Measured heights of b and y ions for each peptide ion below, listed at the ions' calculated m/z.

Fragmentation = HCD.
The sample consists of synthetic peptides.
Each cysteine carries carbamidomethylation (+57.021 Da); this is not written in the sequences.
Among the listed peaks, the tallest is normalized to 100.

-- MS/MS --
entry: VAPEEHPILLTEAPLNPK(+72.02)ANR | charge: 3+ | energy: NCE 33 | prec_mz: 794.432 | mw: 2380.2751
171.1128 [36] b2
175.1190 [82] y1
289.1619 [59] y2
329.1876 [30] y5(2+)
360.1990 [100] y3
380.6848 [12] b7(2+)
397.2082 [13] b4
437.2269 [19] b8(2+)
491.2774 [23] y8(2+)
493.7689 [17] b9(2+)
663.3097 [63] b6
698.3832 [19] y12(2+)
760.3624 [46] b7
873.4465 [70] b8
981.5476 [55] y8
986.5306 [84] b9

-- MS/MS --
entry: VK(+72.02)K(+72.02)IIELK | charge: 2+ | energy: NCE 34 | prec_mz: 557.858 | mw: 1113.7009
147.1128 [29] y1
260.1969 [40] y2
300.1918 [38] b2
389.2395 [20] y3
408.2655 [1] y6(2+)
500.3079 [32] b3
502.3235 [29] y4
508.3235 [30] y7(2+)
613.3920 [11] b4
615.4076 [38] y5
726.4760 [4] b5
815.5237 [100] y6
855.5186 [2] b6
1015.6398 [37] y7

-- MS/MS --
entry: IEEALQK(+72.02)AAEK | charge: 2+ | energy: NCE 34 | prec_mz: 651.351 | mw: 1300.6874
147.1128 [100] y1
243.1339 [45] b2
276.1554 [10] y2
372.1765 [9] b3
418.2296 [18] y4
443.2137 [8] b4
618.3457 [21] y5
684.3563 [8] b6
746.4043 [16] y6
859.4883 [27] y7
930.5255 [29] y8
1026.5466 [19] b9
1059.5681 [35] y9
1188.6107 [14] y10

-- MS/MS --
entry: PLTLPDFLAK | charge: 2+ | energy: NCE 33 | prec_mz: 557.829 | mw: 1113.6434
147.1128 [30] y1
211.1441 [59] b2
218.1499 [18] y2
312.1918 [32] b3
331.2340 [13] y3
425.2758 [6] b4
478.3024 [20] y4
690.3821 [100] y6
803.4662 [23] y7
904.5139 [75] y8
1017.5979 [27] y9

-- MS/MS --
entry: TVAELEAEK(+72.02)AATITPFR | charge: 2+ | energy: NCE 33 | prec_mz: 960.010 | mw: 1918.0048
175.1190 [63] y1
201.1234 [55] b2
272.1605 [29] b3
401.2031 [45] b4
419.2401 [74] y3
514.2871 [9] b5
520.2878 [85] y4
633.3719 [24] y5
643.3297 [7] b6
714.3668 [5] b7
734.4196 [56] y6
805.4567 [62] y7
843.4094 [9] b8
876.4938 [76] y8
1043.5255 [7] b9
1076.6099 [62] y9
1205.6525 [53] y10
1276.6896 [100] y11
1405.7322 [71] y12
1518.8163 [29] y13
1647.8589 [13] y14
1718.8960 [11] y15

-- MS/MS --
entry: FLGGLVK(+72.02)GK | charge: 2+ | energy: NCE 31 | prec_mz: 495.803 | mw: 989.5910
147.1128 [8] y1
204.1343 [8] y2
261.1598 [22] b2
318.1812 [2] b3
375.2027 [3] b4
404.2504 [34] y3
422.2686 [2] y8(2+)
488.2867 [1] b5
503.3188 [15] y4
616.4028 [4] y5
673.4243 [7] y6
730.4457 [100] y7
843.5298 [12] y8

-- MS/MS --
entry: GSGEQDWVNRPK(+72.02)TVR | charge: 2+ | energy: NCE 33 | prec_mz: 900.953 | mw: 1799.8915
175.1190 [26] y1
274.1874 [1] y2
331.1248 [3] b4
375.2350 [2] y3
459.1834 [2] b5
471.7776 [2] y7(2+)
521.3118 [2] y8(2+)
574.2103 [4] b6
614.3515 [100] y9(2+)
671.8649 [4] y10(2+)
672.4039 [22] y5
735.8942 [18] y11(2+)
760.2897 [3] b7
800.4155 [1] y12(2+)
828.9263 [4] y13(2+)
859.3581 [2] b8
1041.6163 [2] y8
1129.5021 [9] b10
1426.6710 [3] b12
1527.7186 [2] b13
1626.7871 [6] b14

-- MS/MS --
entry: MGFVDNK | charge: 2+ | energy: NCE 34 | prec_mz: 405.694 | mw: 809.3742
147.1128 [79] y1
189.0692 [26] b2
261.1557 [100] y2
336.1376 [11] b3
376.1827 [54] y3
475.2511 [36] y4
622.3195 [12] y5
679.3409 [60] y6

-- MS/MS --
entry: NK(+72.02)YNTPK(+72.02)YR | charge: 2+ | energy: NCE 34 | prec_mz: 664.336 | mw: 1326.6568
175.1190 [24] y1
315.1663 [55] b2
318.1792 [1] y4(2+)
338.1823 [6] y2
478.2296 [12] b3
538.2984 [3] y3
592.2725 [2] b4
635.3511 [43] y4
736.3988 [18] y5
850.4418 [55] y6
1013.5051 [100] y7
1213.6212 [1] y8